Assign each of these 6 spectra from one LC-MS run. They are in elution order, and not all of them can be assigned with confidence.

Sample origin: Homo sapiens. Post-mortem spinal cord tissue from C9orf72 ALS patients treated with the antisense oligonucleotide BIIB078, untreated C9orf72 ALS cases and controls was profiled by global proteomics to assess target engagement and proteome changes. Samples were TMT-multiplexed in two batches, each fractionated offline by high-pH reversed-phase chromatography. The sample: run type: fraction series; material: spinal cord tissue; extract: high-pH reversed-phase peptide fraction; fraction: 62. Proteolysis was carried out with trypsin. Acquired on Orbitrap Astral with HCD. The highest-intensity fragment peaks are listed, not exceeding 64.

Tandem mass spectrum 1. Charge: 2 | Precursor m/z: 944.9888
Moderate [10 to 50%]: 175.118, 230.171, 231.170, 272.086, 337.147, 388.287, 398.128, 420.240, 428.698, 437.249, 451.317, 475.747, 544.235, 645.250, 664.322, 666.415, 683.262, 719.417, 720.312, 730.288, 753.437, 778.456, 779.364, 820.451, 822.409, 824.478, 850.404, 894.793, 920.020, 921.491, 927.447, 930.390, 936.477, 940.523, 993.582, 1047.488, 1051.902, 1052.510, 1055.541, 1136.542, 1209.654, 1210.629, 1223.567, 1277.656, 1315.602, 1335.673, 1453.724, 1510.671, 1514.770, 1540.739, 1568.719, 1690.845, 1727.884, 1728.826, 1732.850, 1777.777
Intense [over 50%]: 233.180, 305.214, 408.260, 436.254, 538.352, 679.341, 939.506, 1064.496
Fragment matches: {"y1": 451.317, "y2": 538.352, "y3": 666.415, "y4": 753.437, "y5": 824.478, "y6": 939.506, "b1": 436.254, "b3": 679.341, "b5": 850.404, "b7": 1064.496, "y6-18": 921.491, "a1": 408.260, "a5": 822.409, "cleaved tag": 305.214}
Candidate peptides:
1. [TMTpro]-MQDGNVDASQSK[TMTpro] at M+1 | 99%
Mods: a TMTpro tag on the N-terminus and a TMTpro tag on K12
Bonds covered: 9 of 11
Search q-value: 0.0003
Protein's organism: Homo sapiens
Observed mass: 1887.963 Da (M+1 peak)

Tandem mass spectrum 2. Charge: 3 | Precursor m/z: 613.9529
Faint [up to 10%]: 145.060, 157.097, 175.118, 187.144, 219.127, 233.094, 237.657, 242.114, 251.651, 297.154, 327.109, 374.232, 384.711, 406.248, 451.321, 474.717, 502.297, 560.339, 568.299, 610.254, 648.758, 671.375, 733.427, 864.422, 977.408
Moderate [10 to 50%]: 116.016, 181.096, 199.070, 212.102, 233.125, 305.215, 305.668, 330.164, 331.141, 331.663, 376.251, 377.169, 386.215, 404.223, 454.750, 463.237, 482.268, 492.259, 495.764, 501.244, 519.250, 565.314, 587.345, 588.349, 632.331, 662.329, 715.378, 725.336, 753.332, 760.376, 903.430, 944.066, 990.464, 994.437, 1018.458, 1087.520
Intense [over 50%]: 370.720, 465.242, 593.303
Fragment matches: nothing assigned
Candidate peptides: no reliable match
Observed mass: 1838.837 Da

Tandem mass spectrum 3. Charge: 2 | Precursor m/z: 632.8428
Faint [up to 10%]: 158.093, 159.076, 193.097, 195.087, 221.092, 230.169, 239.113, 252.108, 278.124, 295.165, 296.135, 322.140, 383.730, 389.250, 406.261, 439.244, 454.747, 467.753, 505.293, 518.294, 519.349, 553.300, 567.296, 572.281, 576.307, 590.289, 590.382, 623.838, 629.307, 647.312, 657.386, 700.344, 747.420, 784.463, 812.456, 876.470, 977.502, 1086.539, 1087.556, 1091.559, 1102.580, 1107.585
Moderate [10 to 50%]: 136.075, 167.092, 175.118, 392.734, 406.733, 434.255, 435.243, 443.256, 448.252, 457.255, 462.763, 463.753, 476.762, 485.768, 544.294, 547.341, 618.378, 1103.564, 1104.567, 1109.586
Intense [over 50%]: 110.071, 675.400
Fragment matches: {"y2": 295.165, "y5": 590.289, "y6": 647.312, "b1": 434.255, "b2": 547.341, "b3": 618.378, "b4": 675.400, "b5": 812.456, "b5(2+)": 406.733, "b6(2+)": 457.255, "b7(2+)": 485.768, "b8(2+)": 567.296, "y5-18": 572.281, "y6-18": 629.307, "y7-18": 700.344, "b4-18": 657.386, "b6-18(2+)": 448.252, "b7-18(2+)": 476.762, "a1": 406.261, "a2": 519.349, "a3": 590.382, "a5": 784.463, "prec-18(2+)": 623.838, "internal-TG": 159.076, "internal-GH-28": 167.092, "internal-GY-28": 193.097, "internal-GH": 195.087, "internal-GY": 221.092, "internal-HT": 239.113, "internal-GHT-18": 278.124, "internal-GHT": 296.135, "internal-TGY": 322.140, "H immonium": 110.071, "Y immonium": 136.075}
Candidate peptides:
1. [TMTpro]-ELAGHTGYL | 99%
Mods: a TMTpro tag on the N-terminus
Bonds covered: 8 of 8
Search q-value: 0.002
Protein's organism: Homo sapiens
Observed mass: 1263.671 Da

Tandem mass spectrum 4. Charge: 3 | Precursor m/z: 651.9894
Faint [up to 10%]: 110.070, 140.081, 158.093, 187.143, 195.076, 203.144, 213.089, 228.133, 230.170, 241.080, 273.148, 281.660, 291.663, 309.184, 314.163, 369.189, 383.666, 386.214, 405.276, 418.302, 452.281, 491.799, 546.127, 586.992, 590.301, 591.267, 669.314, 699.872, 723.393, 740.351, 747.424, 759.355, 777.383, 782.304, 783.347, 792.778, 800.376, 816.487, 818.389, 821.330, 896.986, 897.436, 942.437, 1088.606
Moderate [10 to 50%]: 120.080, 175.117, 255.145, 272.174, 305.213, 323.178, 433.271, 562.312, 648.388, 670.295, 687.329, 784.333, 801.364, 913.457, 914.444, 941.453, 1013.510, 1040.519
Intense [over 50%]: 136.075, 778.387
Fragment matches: {"y1": 175.117, "y2": 272.174, "y3": 386.214, "y5": 590.301, "y6": 687.329, "y7": 801.364, "y8": 914.444, "y9": 1013.510, "b1": 433.271, "b2": 562.312, "b4": 778.387, "b5": 941.453, "b6": 1040.519, "y1-17": 158.093, "y2-17": 255.145, "y3-17": 369.189, "y6-17": 670.295, "y7-17": 784.333, "a1": 405.276, "a5": 913.457, "internal-LN": 228.133, "F immonium": 120.080, "Y immonium": 136.075, "cleaved tag": 305.213}
Candidate peptides:
1. [TMTpro]-QETDYVLNN[Ammonia-loss]GFNPR | 70%
Observed mass: 1952.946 Da

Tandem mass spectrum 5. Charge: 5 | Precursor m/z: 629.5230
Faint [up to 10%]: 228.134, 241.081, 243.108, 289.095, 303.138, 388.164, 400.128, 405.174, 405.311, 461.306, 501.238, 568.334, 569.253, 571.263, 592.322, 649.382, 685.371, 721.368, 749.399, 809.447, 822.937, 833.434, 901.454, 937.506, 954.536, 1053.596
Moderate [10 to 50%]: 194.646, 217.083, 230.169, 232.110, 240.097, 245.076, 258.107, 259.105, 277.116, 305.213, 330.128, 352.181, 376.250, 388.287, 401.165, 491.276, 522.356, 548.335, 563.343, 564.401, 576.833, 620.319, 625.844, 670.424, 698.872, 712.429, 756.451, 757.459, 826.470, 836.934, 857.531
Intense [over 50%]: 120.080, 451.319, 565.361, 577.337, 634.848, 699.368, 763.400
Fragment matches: {"y1": 451.319, "y2": 565.361, "y3": 712.429, "y4": 826.470, "y5": 954.536, "y6": 1053.596, "b1": 376.250, "b2": 491.276, "b3": 620.319, "b4": 721.368, "b5(2+)": 577.337, "b6(2+)": 634.848, "b7(2+)": 699.368, "b8(2+)": 763.400, "b9(2+)": 836.934, "b10(2+)": 901.454, "y2-17": 548.335, "y4-17": 809.447, "y5-17": 937.506, "b5-18(2+)": 568.334, "b6-18(2+)": 625.844, "a3": 592.322, "internal-DE-28": 217.083, "internal-VQ": 228.134, "internal-EQ-18": 240.097, "internal-QN": 243.108, "internal-DE": 245.076, "internal-EQ": 258.107, "internal-FE-18": 259.105, "internal-FE": 277.116, "internal-QC[Carbamidomethyl]": 289.095, "internal-QC[Carbamidomethyl]V": 388.164, "internal-EQF": 405.174, "internal-TK[TMTpro]D": 649.382, "F immonium": 120.080, "cleaved tag": 305.213}
Candidate peptides:
1. [TMTpro]-ADETK[TMTpro]DEQFEQC[Carbamidomethyl]VQNFNK[TMTpro] at M+1 | 99%
Mods: a TMTpro tag on the N-terminus, a TMTpro tag on K5, carbamidomethylation on C12 and a TMTpro tag on K18
Bonds covered: 16 of 17
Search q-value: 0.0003
Protein's organism: Homo sapiens
Observed mass: 3142.579 Da (M+1 peak)

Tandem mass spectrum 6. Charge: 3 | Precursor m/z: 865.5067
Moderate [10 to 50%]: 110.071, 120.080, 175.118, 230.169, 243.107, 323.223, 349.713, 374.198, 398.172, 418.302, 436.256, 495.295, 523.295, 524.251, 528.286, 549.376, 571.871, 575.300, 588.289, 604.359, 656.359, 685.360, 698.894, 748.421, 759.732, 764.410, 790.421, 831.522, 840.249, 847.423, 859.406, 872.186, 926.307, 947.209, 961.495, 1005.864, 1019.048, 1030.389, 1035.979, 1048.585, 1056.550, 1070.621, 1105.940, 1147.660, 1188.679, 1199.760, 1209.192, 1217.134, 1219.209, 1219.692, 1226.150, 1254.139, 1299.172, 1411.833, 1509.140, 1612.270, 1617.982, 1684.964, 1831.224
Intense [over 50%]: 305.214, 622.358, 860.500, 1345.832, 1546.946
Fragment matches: {"y9": 1345.832, "b1": 436.256, "b2": 523.295, "b3": 622.358, "b7": 1048.585, "b5-17": 847.423, "a2": 495.295, "F immonium": 120.080, "cleaved tag": 305.214}
Candidate peptides:
1. [TMTpro]-MSVQNLATVFGPNILRPK[TMTpro] at M+1 | 30%
Observed mass: 2593.498 Da (M+1 peak)